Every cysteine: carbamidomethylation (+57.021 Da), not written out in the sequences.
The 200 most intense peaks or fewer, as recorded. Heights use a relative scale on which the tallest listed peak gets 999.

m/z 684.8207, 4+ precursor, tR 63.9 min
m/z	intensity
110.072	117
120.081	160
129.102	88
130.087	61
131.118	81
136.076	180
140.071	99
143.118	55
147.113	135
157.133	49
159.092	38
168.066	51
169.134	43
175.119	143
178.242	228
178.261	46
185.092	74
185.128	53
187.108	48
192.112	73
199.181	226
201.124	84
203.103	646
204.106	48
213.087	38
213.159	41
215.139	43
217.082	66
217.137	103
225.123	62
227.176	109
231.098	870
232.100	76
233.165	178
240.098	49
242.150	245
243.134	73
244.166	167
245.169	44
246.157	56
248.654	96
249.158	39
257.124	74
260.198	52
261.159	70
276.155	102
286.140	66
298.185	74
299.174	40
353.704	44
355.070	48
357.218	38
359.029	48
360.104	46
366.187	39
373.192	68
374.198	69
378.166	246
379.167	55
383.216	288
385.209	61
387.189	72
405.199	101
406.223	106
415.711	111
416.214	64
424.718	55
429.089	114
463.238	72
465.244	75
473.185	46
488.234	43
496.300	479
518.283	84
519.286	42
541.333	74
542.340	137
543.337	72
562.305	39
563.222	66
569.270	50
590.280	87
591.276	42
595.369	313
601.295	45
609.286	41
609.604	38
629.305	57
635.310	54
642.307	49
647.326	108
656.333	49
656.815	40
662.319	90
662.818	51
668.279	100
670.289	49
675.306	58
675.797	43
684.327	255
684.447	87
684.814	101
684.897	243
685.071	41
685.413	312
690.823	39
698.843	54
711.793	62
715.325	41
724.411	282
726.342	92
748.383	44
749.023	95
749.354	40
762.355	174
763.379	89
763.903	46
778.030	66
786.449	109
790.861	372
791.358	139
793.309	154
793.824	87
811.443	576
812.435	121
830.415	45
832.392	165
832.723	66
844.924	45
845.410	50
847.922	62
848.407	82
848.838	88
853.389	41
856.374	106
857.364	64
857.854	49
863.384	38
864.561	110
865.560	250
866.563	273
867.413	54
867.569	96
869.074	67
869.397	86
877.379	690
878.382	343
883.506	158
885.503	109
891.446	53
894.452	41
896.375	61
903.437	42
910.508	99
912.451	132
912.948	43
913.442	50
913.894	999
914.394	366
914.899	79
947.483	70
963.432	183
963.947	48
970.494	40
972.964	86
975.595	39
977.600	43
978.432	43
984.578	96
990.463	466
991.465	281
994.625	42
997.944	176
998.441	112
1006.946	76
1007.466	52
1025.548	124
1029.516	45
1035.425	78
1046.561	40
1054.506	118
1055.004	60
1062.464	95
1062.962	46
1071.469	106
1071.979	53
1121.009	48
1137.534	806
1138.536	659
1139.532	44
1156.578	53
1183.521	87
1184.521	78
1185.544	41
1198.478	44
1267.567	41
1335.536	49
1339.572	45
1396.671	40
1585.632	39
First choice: IQYSHYGRPDYAEMDVSEVIHAR
Match confidence: strong
Modifications: none
Elemental formula: C120H178N34O38S
Calculated mass: 2735.2762 Da
Error: -8.2 ppm
Explained intensity: 32%
Cleavages seen: 18 of 22
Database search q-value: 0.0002
Species: Moorella thermoacetica
Precursor neutral mass: 2735.254 Da
Stretches of unproven order: I1-Q2, G7-D10
Ions assigned: imm H at 110.072; imm Y at 136.076; y1 at 175.119; y3++ at 192.112; b2-NH3 at 225.123; b2 at 242.150; y2 at 246.157; y4++ at 248.654; y4++ isotope at 249.158; y5++ at 298.185; y6-H2O++ at 353.704; y3-NH3 at 366.187; y3 at 383.216; y7++ at 406.223; y4 at 496.300; y5 at 595.369; b10++ at 609.286; b15+++ at 609.604; b5 at 629.305; b11++ at 690.823; y6 at 724.411; b12++ at 726.342; y19+++ at 749.023; y19+++ isotope at 749.354; y20+++ at 778.030; b13++ at 790.861; b13++ isotope at 791.358; y7 at 811.443; y21+++ at 832.392; y21+++ isotope at 832.723; b14++ at 856.374; y8 at 910.508; b15++ at 913.894; b15++ isotope at 914.394; b15++ 2nd isotope at 914.899; b16++ at 963.432; y17++ at 972.964; b17-H2O++ at 997.944; b17-H2O++ isotope at 998.441; b17++ at 1006.946; y9 at 1025.548; y18++ at 1054.506; y18++ isotope at 1055.004; b18-H2O++ at 1062.464; b18-H2O++ isotope at 1062.962; b18++ at 1071.469; b18++ isotope at 1071.979; b19++ at 1121.009; y10 at 1156.578

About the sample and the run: Biological source: Moorella thermoacetica ATCC 39073. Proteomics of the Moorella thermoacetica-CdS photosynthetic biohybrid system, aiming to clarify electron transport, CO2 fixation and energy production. Sample conditions: strain: ATCC 39073. Cleavage enzyme: trypsin. Precursors were fragmented using HCD; instrument: Orbitrap Fusion Lumos.